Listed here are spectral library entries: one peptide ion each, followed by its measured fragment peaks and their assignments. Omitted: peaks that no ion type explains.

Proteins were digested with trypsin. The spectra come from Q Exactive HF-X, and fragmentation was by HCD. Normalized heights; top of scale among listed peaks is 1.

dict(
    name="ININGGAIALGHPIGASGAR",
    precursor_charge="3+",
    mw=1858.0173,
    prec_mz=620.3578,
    peaks={110.0732: (0.09, "Imm-H"), 175.1217: (0.18, "y1+"), 200.1424: (0.41, "a2+"), 211.1110: (0.18, "b2-NH3+"), 228.1377: (1.00, "b2+"), 300.1345: (0.16, "NGGA internal"), 329.1870: (0.14, "IGAS internal"), 341.2234: (0.10, "b3+"), 364.7117: (0.05, "y8++"), 379.2132: (0.05, "ALGH internal"), 433.2429: (0.06, "y9++"), 518.2805: (0.16, "y6+"), 553.8143: (0.18, "y12++"), 610.3575: (0.16, "y13++"), 645.8773: (0.06, "y14++"), 674.3900: (0.10, "y15++"), 702.8993: (0.29, "y16++"), 728.4155: (0.73, "y8+"), 751.4081: (0.09, "y17-NH3++"), 759.9219: (0.32, "y17++"), 816.4656: (0.17, "y18++"), 865.4727: (0.18, "y9+"), 922.4974: (0.37, "y10+"), 1035.5863: (0.18, "y11+"), 1106.6205: (0.23, "y12+")}
)
Estimated probability: 0.99

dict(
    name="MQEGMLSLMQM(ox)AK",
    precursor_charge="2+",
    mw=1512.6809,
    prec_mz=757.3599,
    peaks={104.0547: (0.97, "Imm-M"), 147.1149: (0.16, "y1+"), 201.1257: (0.14, "y2-NH3+"), 243.0836: (0.30, "b2-NH3+"), 260.1100: (1.00, "b2+"), 365.1884: (0.19, "y3+"), 389.1529: (0.19, "b3+"), 429.1503: (0.18, "b4-NH3+"), 446.1745: (0.16, "b4+"), 493.2502: (0.21, "y4+"), 624.2939: (0.31, "y5+"), 737.3766: (0.23, "y6+"), 760.4135: (0.25, "y7-CH4SO+"), 824.4121: (0.57, "y7+"), 873.5002: (0.22, "y8-CH4SO+"), 937.4982: (0.49, "y8+"), 1061.5632: (0.21, "y10-CH4SO+"), 1125.5605: (0.33, "y10+"), 1190.6108: (0.30, "y11-CH4SO+"), 1254.6051: (0.39, "y11+")}
)
Estimated probability: 0.99

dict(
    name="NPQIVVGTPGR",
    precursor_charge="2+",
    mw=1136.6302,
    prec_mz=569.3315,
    peaks={101.0729: (0.30, "Imm-Q"), 175.1220: (0.23, "y1+"), 184.1113: (0.13, "a2+"), 212.1071: (0.14, "b2+"), 323.1391: (0.31, "b3-NH3+"), 339.2094: (0.16, "PQI internal"), 340.1661: (0.50, "b3+"), 436.2228: (0.17, "b4-NH3+"), 453.2508: (0.19, "b4+"), 487.2694: (0.57, "y5+"), 512.3113: (0.20, "y10++"), 552.3204: (0.16, "b5+"), 586.3391: (0.74, "y6+"), 685.4090: (1.00, "y7+"), 798.4943: (0.58, "y8+"), 926.5635: (0.18, "y9+")}
)
Estimated probability: 0.99

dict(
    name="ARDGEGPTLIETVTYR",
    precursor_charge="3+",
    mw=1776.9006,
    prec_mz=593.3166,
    peaks={136.0776: (0.20, "Imm-Y"), 175.1230: (0.12, "y1+"), 338.1873: (0.10, "y2+"), 383.6828: (0.22, "b8-H2O++"), 439.2365: (0.31, "y3+"), 440.2280: (0.31, "b9-H2O++"), 449.2309: (0.11, "b9++"), 529.2441: (0.12, "b5+"), 538.3060: (0.25, "y4+"), 586.2681: (0.21, "b6+"), 639.3562: (0.67, "y5+"), 750.3892: (0.15, "y6-H2O+"), 766.3580: (0.37, "b8-H2O+"), 768.3990: (1.00, "y6+"), 784.3698: (0.36, "b8+"), 869.4612: (0.18, "a9+"), 881.4842: (0.38, "y7+"), 897.4554: (0.54, "b9+")}
)
Estimated probability: 0.99

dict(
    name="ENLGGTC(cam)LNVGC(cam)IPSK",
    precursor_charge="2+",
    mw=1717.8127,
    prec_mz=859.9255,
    peaks={102.0567: (0.04, "a1+"), 129.1043: (0.03, "y1-H2O+"), 147.1150: (0.09, "y1+"), 185.0943: (0.03, "PS internal"), 200.1422: (0.02, "NL-CO internal"), 216.1012: (0.05, "a2+"), 226.0855: (0.16, "b2-H2O+"), 227.0688: (0.04, "b2-NH3+"), 228.1374: (0.04, "NL internal"), 234.1485: (0.10, "y2+"), 244.0964: (0.64, "b2+"), 313.1918: (0.05, "y3-H2O+"), 329.1878: (0.03, "a3+"), 331.2023: (1.00, "y3+"), 339.1710: (0.09, "b3-H2O+"), 357.1818: (0.21, "b3+"), 396.1924: (0.06, "b4-H2O+"), 414.2034: (0.02, "b4+"), 444.2888: (0.10, "y4+"), 554.2666: (0.06, "b6-H2O+"), 555.2467: (0.03, "b6-NH3+"), 572.2789: (0.02, "b6+"), 604.3265: (0.04, "y5+"), 661.3433: (0.32, "y6+"), 738.3776: (0.05, "y14++"), 760.4131: (0.12, "y7+"), 874.4575: (0.21, "y8+"), 987.5427: (0.11, "y9+"), 1040.4938: (0.06, "b10-H2O+"), 1058.5132: (0.03, "b10+"), 1147.5768: (0.16, "y10+"), 1305.6476: (0.09, "y12+"), 1344.6582: (0.03, "y13-H2O+"), 1362.6731: (0.23, "y13+"), 1475.7555: (0.03, "y14+")}
)
Estimated probability: 0.99